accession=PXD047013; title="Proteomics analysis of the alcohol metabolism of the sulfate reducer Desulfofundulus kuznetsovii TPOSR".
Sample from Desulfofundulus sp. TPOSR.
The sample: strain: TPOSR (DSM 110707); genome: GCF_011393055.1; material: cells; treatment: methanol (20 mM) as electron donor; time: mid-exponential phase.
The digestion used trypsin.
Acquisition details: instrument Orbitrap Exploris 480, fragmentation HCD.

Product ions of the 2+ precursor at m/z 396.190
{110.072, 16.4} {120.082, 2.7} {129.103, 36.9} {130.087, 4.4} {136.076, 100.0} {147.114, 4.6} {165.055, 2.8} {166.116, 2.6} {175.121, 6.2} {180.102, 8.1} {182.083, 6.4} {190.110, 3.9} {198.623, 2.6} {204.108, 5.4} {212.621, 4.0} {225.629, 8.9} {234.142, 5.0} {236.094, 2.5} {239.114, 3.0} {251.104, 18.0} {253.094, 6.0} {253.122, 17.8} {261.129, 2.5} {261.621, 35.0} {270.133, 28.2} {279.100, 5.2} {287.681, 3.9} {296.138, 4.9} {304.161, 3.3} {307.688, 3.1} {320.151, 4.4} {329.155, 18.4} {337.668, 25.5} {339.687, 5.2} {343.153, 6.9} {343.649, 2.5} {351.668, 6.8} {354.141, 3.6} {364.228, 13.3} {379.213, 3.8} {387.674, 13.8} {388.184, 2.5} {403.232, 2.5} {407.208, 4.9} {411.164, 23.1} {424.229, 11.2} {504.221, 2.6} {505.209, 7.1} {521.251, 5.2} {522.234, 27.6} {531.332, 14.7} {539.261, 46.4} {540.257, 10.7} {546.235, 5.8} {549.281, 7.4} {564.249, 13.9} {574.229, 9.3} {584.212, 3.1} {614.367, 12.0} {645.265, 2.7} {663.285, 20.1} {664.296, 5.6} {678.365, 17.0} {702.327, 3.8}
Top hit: KGTHDYA, probability 0.90
Molecular formula: C34H50N10O12
Residues whose order the peaks leave open: G2-T3
Assignments: 253.122: y2, 505.209: y4, 663.285: y6, 424.229: b4, 212.621: b4^2+, 539.261: b5, 270.133: b5^2+, 702.327: b6, 351.668: b6^2+, 645.265: y6-H2O, 407.208: b4-NH3, 204.108: b4-NH3^2+, 521.251: b5-H2O, 522.234: b5-NH3, 261.129: b5-H2O^2+, 261.621: b5-NH3^2+, 343.153: b6-NH3^2+, 387.674: precursor-NH3^2+, 239.114: internal TH, 251.104: internal DY-CO, 253.094: internal HD, 279.100: internal DY, 296.138: internal GTH, 354.141: internal THD, 411.164: internal GTHD, 110.072: immonium H, 136.076: immonium Y